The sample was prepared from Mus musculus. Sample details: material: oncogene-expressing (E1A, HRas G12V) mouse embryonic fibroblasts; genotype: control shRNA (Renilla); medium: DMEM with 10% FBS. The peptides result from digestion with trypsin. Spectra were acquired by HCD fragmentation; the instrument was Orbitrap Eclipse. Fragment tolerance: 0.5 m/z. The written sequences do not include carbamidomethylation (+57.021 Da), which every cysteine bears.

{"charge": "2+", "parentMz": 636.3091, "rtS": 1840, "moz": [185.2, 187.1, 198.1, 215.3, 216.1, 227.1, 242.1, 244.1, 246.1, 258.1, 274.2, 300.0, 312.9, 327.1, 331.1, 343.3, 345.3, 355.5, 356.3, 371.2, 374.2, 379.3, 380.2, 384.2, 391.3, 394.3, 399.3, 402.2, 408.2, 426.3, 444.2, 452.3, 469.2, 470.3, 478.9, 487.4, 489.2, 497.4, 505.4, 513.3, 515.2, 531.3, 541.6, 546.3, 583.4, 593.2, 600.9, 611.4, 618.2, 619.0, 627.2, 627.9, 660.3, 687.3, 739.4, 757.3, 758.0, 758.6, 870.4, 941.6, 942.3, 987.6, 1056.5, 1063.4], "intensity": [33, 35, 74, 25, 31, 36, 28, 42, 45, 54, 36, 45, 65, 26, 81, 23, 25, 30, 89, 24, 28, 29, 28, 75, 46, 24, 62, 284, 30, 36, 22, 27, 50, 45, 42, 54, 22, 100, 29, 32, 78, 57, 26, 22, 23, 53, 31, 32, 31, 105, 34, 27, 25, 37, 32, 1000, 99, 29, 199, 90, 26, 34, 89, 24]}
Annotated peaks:
y5 531.3
y6 +E 660.3
y7 +P 757.3
y8 +L 870.4
y9 +A 941.6
y10 +D 1056.5
b3 +GSA 216.1
b4 +D 331.1
b6 +AL 515.2
y5-H2O 513.3
y7-H2O 739.4
b3-H2O 198.1
b6-H2O 497.4
a5 374.2
y4 or b5 402.2
ID: GSADALPEEPSAK
Estimated confidence: 99%
Modified residues: none
Elemental formula: C53H86N14O22
Precursor error: -0.4 ppm
Share of listed intensity explained: 53%
Bond coverage: 6 of 12
From protein: Ubiquitin carboxyl-terminal hydrolase 14 (Usp14, Q9JMA1)
Protein positions: 73-85
Species: Mus musculus
Measured neutral mass: 1270.604 Da
Peptide ends: one end was not made by the enzyme
Order taken from the database: G1-A3, E9-K13